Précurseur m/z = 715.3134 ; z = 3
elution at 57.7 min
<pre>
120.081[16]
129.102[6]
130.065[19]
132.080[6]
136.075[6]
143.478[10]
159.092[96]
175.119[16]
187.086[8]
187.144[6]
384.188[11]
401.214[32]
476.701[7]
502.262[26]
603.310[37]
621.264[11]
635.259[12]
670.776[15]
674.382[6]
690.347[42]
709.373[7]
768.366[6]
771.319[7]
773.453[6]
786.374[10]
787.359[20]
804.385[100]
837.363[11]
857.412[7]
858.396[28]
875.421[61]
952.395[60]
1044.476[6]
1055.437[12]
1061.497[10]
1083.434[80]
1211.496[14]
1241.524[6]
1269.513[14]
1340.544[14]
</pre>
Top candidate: SFH[Carbamidomethyl]NFFDMWANSTTPER
P(correct): 60%
Also possible: nothing close
Observed mass: 2142.918 Da
Annotation:
<pre>
120.081[16] (immonium F)
129.102[6] (n/a)
130.065[19] (n/a)
132.080[6] (n/a)
136.075[6] (n/a)
143.478[10] (n/a)
159.092[96] (immonium W)
175.119[16] (y1)
187.086[8] (n/a)
187.144[6] (n/a)
384.188[11] (y3-NH3)
401.214[32] (y3)
476.701[7] (b7^2+)
502.262[26] (y4)
603.310[37] (y5)
621.264[11] (n/a)
635.259[12] (b9^2+)
670.776[15] (b10^2+)
674.382[6] (n/a)
690.347[42] (y6)
709.373[7] (n/a)
768.366[6] (n/a)
771.319[7] (b12^2+)
773.453[6] (n/a)
786.374[10] (y7-H2O)
787.359[20] (y7-NH3)
804.385[100] (y7)
837.363[11] (b6)
857.412[7] (y8-H2O)
858.396[28] (y8-NH3)
875.421[61] (y8)
952.395[60] (b7)
1044.476[6] (y9-NH3)
1055.437[12] (a8)
1061.497[10] (y9)
1083.434[80] (b8)
1211.496[14] (n/a)
1241.524[6] (a9)
1269.513[14] (b9)
1340.544[14] (b10)
</pre>

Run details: Source organism: Caenorhabditis elegans. Enzyme used for proteolysis: trypsin. The mass spectrometer was Orbitrap Ascend.